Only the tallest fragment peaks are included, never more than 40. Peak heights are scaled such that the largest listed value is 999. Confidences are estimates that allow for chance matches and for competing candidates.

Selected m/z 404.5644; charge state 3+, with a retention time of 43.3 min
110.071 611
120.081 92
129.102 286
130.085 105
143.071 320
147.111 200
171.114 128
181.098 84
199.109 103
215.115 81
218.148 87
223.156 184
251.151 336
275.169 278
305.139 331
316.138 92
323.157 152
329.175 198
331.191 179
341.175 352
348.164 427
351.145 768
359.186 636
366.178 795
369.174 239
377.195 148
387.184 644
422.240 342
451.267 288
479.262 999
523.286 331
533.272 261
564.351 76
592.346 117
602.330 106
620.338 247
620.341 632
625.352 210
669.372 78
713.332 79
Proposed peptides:
1. HLDLLPTFGAK: firm, 99%
PTMs: none
Calculated mass: 1210.6710 Da
Mass error: +0.3 ppm
Matched intensity: 57%
Bond coverage: 9 of 10
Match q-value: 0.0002
Neutral mass: 1210.671 Da
Stretches of unproven order: H1-L2
Peak identities:
110.071 611 <H immonium>
120.081 92 <F immonium>
129.102 286 <y1-H2O>
130.085 105 <y1-NH3>
143.071 320 <?>
147.111 200 <y1>
171.114 128 <internal-PT-CO>
181.098 84 <internal-PT-H2O>
199.109 103 <internal-PT>
215.115 81 <?>
218.148 87 <y2>
223.156 184 <a2>
251.151 336 <b2>
275.169 278 <y3>
305.139 331 <?>
316.138 92 <?>
323.157 152 <?>
329.175 198 <?>
331.191 179 <?>
341.175 352 <?>
348.164 427 <b3-H2O>
351.145 768 <?>
359.186 636 <?>
366.178 795 <b3>
369.174 239 <?>
377.195 148 <?>
387.184 644 <?>
422.240 342 <y4>
451.267 288 <a4>
479.262 999 <b4>
523.286 331 <y5>
533.272 261 <?>
564.351 76 <a5>
592.346 117 <b5>
602.330 106 <y6-H2O>
620.338 247 <?>
620.341 632 <y6>
625.352 210 <?>
669.372 78 <?>
713.332 79 <?>

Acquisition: Proteolytic enzyme: trypsin.